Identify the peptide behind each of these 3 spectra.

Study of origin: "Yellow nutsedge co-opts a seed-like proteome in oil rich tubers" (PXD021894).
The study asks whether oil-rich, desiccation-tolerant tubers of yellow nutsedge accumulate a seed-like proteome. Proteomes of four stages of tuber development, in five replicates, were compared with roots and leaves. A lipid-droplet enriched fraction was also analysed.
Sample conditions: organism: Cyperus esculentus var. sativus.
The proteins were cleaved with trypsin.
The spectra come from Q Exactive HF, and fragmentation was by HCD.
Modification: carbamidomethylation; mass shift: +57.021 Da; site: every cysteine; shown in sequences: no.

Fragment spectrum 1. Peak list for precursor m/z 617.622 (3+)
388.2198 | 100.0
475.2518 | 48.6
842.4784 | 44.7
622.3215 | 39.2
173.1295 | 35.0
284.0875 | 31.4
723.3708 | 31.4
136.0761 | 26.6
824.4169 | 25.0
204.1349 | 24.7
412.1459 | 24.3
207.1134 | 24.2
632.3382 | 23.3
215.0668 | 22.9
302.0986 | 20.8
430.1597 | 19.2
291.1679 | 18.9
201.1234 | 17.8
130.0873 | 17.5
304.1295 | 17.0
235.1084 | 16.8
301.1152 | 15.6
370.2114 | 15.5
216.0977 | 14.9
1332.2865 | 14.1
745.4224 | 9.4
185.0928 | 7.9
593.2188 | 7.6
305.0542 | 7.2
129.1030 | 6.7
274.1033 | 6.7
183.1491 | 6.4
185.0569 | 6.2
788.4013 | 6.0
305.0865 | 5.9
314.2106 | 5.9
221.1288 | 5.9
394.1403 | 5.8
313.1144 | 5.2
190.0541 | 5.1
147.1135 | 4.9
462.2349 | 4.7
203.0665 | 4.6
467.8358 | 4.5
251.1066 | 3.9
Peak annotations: [(388.22, "y4"), (475.25, "y5"), (622.32, "y6"), (173.13, "int SL-CO"), (284.09, "b3-H2O"), (723.37, "y7"), (136.08, "imm. Y"), (824.42, "y8"), (204.13, "y2"), (412.15, "b4-H2O"), (207.11, "int SF-CO"), (215.07, "b2"), (302.10, "b3"), (430.16, "b4"), (291.17, "y3"), (201.12, "int SL"), (130.09, "y1-NH3"), (235.11, "int SF"), (370.21, "y4-H2O"), (216.10, "int SQ"), (185.09, "int SP"), (593.22, "b5"), (129.10, "y1-H2O"), (274.10, "a3"), (185.06, "int DS-H2O"), (147.11, "y1"), (203.07, "int DS")]
Proposed sequence: (+42.01)-GDSQYSFSLTTFSPSGK, 99%
Chemical formula: C82H119N19O30
Explained intensity: 76%
Measured neutral mass: 1849.844 Da

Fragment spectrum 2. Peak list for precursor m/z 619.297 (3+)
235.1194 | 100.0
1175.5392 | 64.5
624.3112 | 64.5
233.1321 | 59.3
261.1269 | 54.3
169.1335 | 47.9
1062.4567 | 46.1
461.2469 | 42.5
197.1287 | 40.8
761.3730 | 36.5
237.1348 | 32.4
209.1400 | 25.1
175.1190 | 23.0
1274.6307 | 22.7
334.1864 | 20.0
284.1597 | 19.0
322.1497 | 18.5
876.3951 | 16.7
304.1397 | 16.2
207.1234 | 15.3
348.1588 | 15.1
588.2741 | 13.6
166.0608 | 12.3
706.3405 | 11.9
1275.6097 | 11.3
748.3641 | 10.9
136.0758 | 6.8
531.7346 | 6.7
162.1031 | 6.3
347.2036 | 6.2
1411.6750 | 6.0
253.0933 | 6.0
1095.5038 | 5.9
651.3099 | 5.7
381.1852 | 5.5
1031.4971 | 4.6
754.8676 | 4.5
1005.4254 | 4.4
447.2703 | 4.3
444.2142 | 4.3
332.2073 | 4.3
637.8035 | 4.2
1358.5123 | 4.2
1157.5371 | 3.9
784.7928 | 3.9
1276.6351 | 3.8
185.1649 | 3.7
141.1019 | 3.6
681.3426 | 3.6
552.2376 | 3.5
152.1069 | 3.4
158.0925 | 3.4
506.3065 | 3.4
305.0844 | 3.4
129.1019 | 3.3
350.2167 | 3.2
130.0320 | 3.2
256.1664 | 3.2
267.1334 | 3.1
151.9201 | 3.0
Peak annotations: [(235.12, "int PH"), (1175.54, "y10"), (624.31, "y5"), (233.13, "a2"), (261.13, "b2"), (1062.46, "y9"), (461.25, "y4"), (197.13, "b2-CH4SO"), (761.37, "y6"), (237.13, "int HV"), (209.14, "int HV-CO"), (175.12, "y1"), (1274.63, "y11"), (334.19, "int PHV"), (284.16, "b3-CH4SO"), (322.15, "int SPH"), (876.40, "y7"), (304.14, "int SPH-H2O"), (207.12, "int PH-CO"), (348.16, "b3"), (588.27, "y10++"), (706.34, "y12++"), (136.08, "imm. Y"), (531.73, "y9++"), (347.20, "y3"), (1411.68, "y12"), (253.09, "int DH"), (1095.50, "b10"), (381.19, "y6++"), (754.87, "y13++"), (1005.43, "y8"), (447.27, "int PHVL"), (444.21, "y4-NH3"), (637.80, "y11++"), (1157.54, "y10-H2O"), (681.34, "b6"), (158.09, "y1-NH3"), (350.22, "int HVL")]
Proposed sequence: M(+15.99)LSPHVLGEDHYNTAR, 99%
Chemical formula: C79H122N24O26S
Explained intensity: 85%
Measured neutral mass: 1854.869 Da

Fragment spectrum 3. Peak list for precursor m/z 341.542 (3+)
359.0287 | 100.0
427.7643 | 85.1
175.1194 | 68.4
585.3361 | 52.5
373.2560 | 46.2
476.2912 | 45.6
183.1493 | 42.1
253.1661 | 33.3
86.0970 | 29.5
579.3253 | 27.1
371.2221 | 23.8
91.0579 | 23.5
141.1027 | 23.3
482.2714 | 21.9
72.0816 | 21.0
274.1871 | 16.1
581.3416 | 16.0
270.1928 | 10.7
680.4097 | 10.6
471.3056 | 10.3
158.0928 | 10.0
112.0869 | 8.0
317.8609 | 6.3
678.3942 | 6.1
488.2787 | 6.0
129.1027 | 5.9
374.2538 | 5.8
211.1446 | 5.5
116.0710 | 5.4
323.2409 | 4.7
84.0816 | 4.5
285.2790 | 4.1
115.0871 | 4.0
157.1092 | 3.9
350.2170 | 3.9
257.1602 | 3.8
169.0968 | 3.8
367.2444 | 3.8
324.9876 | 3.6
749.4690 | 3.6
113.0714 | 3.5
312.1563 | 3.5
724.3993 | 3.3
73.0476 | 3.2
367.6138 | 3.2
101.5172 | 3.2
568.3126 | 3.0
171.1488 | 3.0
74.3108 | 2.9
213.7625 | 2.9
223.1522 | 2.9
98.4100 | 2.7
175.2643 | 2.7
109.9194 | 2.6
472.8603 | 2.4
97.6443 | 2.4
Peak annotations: [(427.76, "y7++"), (175.12, "y1"), (585.34, "y5"), (373.26, "y3"), (476.29, "y8++"), (183.15, "int PL-CO"), (86.10, "imm. L/I"), (579.33, "int PLRPD"), (371.22, "y6++"), (141.10, "a2"), (482.27, "int LRPD"), (72.08, "imm. V"), (274.19, "y2"), (270.19, "int LR"), (158.09, "y1-NH3"), (112.09, "imm. R-NH3"), (317.86, "y8+++"), (678.39, "int PLRPDV"), (488.28, "y4"), (211.14, "int PL"), (157.11, "y1-H2O"), (257.16, "y2-NH3"), (169.10, "b2"), (367.24, "int PLR"), (312.16, "int PDV"), (568.31, "y5-NH3")]
Proposed sequence: APLRPDVVR, 99%
Chemical formula: C45H79N15O12
Explained intensity: 67%
Measured neutral mass: 1021.604 Da